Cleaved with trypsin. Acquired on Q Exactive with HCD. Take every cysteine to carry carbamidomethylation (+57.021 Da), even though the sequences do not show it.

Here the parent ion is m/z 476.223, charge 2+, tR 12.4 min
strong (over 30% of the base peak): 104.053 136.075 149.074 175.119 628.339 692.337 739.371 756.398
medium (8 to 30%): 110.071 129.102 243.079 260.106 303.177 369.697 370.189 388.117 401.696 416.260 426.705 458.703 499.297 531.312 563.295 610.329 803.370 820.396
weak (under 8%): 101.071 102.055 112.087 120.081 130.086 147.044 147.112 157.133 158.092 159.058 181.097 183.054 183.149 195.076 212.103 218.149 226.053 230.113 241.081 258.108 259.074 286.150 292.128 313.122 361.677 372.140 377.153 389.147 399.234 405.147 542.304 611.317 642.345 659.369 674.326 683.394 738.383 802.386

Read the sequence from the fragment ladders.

A neutral mass of 950.431 Da follows from the precursor at m/z 476.223 with charge 2+.

y-ion ladder, read starting at the C-terminus, from H2O plus a proton (19.018):
y1 175.119: +156.101 = R
y2 303.177: +128.058 = Q
y3 416.260: +113.083 = L/I
y4 563.295: +147.035 = M(+15.99)
y5 692.337: +129.042 = E
y6 820.396: +128.059 = Q
Step from the last y ion to MH+: 131.04 = M

Start at 1.007 (a proton) and follow the b series from the N-terminus:
b2 260.106: +259.099 = perhaps C(+57.02) + V, or M + Q (order unknown)
b3 389.147: +129.041 = E

The matching peptide is MQEM[+15.9949]LQR; 950.431 Da is its calculated mass. These steps cannot tell L from I.

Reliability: 99%
Labelled peaks:
101.07	imm Q
102.06	imm E
104.05	imm M
112.09	imm R-NH3
158.09	y1-NH3
175.12	y1
230.11	int QE-CO
243.08	b2-NH3
258.11	int QE
260.11	b2
286.15	y2-NH3
303.18	y2
389.15	b3
399.23	y3-NH3
401.70	y6-H2O^2
416.26	y3
499.30	y4-CH4SO
563.30	y4
628.34	y5-CH4SO
674.33	y5-H2O
692.34	y5
756.40	y6-CH4SO
802.39	y6-H2O
803.37	y6-NH3
820.40	y6